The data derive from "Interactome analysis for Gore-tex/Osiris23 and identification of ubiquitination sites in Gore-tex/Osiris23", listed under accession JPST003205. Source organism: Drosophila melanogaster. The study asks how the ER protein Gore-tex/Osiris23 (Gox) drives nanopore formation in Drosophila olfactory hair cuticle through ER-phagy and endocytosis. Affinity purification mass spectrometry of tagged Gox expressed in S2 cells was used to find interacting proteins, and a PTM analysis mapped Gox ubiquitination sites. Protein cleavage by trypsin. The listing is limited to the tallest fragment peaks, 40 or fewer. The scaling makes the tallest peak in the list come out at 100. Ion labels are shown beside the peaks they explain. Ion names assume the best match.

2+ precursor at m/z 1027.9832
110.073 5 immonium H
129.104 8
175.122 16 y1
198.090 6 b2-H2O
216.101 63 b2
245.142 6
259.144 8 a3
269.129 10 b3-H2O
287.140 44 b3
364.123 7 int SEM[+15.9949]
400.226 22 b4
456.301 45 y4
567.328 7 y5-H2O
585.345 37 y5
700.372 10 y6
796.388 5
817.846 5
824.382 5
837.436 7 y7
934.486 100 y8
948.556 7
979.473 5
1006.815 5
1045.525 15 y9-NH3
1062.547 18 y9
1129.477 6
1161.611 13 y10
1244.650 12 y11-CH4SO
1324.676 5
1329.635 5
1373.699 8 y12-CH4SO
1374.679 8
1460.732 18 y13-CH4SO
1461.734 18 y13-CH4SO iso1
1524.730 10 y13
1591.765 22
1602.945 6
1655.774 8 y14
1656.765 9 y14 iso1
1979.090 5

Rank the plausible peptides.
NTAIMSEM[+15.9949]VQPHDEPAIR [probable]

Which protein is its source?
Nucleosome assembly protein NAP-1 (Nap1, Q24150), residues 156 to 173.

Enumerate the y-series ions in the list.
y1, y4, y5, y6, y7, y8, y9, y10, y13 and y14.